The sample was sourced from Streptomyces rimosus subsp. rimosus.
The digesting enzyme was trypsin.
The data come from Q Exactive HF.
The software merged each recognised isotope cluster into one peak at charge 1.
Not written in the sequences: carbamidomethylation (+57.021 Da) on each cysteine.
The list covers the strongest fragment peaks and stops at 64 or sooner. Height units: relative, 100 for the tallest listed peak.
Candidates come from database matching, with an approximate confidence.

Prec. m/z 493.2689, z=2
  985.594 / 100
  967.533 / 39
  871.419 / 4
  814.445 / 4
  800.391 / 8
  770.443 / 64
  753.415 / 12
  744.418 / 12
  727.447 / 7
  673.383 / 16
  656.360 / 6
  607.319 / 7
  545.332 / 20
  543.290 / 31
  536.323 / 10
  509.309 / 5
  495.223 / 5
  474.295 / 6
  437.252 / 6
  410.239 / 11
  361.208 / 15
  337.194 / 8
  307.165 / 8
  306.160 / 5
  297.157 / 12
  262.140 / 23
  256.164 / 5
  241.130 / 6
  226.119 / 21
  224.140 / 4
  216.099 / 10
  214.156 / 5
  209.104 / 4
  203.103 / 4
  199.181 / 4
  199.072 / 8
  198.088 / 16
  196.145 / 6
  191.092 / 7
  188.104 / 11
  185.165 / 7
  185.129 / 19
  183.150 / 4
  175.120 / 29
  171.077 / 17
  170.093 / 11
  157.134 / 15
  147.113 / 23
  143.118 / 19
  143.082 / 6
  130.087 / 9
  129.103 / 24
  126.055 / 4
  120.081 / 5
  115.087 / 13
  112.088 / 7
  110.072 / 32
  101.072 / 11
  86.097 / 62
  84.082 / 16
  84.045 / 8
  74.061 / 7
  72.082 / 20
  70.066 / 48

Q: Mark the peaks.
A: y7 770.443; imm. L/I 86.097; imm. P 70.066; y1-H2O 129.103; y1 147.113; y2 262.140; PQ internal 226.119; imm. V 72.082; y5 545.332; AI internal 185.129; imm. K-NH3 84.082; b2-H2O 198.088; y6 673.383; y3 361.208; AI-CO internal 157.134; PQA internal 297.157; y7-NH3 753.415; a2 188.104; PQAI internal 410.239; a1 101.072; b2 216.099; y1-NH3 130.087; imm. Q-NH3 84.045; b2-NH3 199.072; y6^2+ 337.194; b6-H2O 607.319; y4 474.295; y6-NH3 656.360; PQAIV internal 509.309; b5-NH3 495.223

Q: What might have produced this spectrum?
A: {"QSPQAIVDK": 0.99}

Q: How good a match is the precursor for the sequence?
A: Expected m/z 493.2693; deviation -0.8 ppm.

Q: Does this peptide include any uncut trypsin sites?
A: No.

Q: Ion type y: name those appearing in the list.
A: y1, y2, y3, y4, y5, y6 and y7.

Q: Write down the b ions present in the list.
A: b2.